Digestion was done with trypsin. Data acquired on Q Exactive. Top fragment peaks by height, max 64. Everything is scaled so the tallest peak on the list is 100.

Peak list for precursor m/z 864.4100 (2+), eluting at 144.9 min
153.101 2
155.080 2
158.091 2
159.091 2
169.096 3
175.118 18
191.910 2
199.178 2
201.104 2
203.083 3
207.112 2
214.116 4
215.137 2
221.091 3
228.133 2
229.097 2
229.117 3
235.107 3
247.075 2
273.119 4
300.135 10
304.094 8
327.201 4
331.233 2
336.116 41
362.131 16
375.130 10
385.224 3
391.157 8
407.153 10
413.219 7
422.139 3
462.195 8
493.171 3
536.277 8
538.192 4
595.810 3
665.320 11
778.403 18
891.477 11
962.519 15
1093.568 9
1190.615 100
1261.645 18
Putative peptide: YGDMAPMAIIEFVDR
Match confidence: 99%
Elemental formula: C77H118N18O23S2
Theoretical neutral mass: 1726.8059 Da
Measured neutral mass: 1726.805 Da
Labelled peaks: y1 at 175.118; y4 at 536.277; y5 at 665.320; y6 at 778.403; y7 at 891.477; y8 at 962.519; y9 at 1093.568; y10 at 1190.615; y10²⁺ at 595.810; y11 at 1261.645; b2 at 221.091; b3 at 336.116; b5 at 538.192; y1-NH3 at 158.091; y2-NH3 at 273.119; b2-H2O at 203.083; int AP at 169.096; int PM-CO at 201.104; int PM at 229.097; int DM at 247.075; int MAP at 300.135; int GDM at 304.094; int GDMA at 375.130; int PMAI at 413.219